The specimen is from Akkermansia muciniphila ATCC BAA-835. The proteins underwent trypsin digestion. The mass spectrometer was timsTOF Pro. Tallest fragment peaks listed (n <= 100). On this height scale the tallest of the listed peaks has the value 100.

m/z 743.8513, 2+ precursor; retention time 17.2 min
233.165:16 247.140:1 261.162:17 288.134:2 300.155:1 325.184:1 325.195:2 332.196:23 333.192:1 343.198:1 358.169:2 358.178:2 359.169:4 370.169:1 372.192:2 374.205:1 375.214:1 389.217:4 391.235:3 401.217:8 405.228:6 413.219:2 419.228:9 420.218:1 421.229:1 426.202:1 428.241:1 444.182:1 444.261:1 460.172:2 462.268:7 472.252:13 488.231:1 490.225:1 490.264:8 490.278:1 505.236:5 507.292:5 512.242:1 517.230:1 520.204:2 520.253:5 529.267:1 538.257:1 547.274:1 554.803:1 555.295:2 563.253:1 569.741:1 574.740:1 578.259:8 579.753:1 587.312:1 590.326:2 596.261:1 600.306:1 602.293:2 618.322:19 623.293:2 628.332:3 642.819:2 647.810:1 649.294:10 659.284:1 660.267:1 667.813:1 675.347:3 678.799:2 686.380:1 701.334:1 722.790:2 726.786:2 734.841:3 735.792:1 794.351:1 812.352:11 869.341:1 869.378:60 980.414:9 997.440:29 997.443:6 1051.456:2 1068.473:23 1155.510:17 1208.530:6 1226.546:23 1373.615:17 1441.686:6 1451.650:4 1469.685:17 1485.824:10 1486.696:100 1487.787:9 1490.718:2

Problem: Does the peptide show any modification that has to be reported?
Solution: No modification to report.

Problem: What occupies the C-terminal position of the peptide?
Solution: Arginine, i.e. R.

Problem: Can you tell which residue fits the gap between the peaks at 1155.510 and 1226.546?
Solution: The gap amounts to 71.036; the matching residue is alanine (A) at residue mass 71.037.

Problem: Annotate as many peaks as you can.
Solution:
233.165: a(2)
261.162: b(2)
332.196: b(3)
358.169: int(ASAQ)
391.235: a(4)
401.217: b(4)-H2O
405.228: y(3)
419.228: b(4)
462.268: a(5)
472.252: b(5)-H2O
490.264: b(5)
520.253: y(4)
569.741: y(10)-NH3++
578.259: y(10)++
590.326: a(6)
600.306: b(6)-H2O
618.322: b(6)
649.294: y(5)
675.347: b(7)
678.799: y(12)-NH3++
734.841: prec-H2O++
794.351: y(6)-H2O
812.352: y(6)
869.378: y(7)
980.414: y(8)-NH3
997.440: y(8)
1051.456: y(9)-NH3
1068.473: y(9)
1155.510: y(10)
1208.530: y(11)-H2O
1226.546: y(11)
1373.615: y(12)
1486.696: prec

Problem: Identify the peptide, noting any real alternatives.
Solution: LFASAQGYEDMVR (prob. 99%)

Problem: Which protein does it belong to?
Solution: Tryptophan--tRNA ligase (trpS, B2ULC6), residues 239 to 251.

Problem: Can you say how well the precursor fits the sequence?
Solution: Since the calculated m/z is 743.8534, the error works out to -2.8 ppm.